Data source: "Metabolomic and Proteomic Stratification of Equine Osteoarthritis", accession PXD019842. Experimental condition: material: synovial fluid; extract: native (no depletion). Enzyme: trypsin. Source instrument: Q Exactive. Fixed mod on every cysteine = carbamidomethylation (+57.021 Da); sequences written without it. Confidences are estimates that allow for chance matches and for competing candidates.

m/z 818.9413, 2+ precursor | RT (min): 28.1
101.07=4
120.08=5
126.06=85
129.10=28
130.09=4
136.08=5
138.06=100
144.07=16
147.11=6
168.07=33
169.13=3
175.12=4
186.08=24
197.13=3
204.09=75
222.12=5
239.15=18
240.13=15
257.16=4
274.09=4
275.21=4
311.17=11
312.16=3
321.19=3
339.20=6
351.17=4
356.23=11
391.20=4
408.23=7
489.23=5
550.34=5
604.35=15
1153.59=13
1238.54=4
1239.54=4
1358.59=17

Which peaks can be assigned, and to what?
y1 +K 147.11 | y2 +K 275.21 | y4 +FQ 550.34 | y9 1153.59 | b2 +QK 257.16 | b3 +V 356.23 | y1-H2O 129.10 | y1-NH3 130.09 | b2-H2O 239.15 | b2-NH3 240.13 | b3-NH3 339.20 | a1 101.07 | Imm-F 120.08 | Imm-Y 136.08

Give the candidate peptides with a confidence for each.
QKVQPYLDDFQKK
ID confidence: firm

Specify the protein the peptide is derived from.
Apolipoprotein A-I (APOA1, A0A9L0RR06), residues 118 to 130.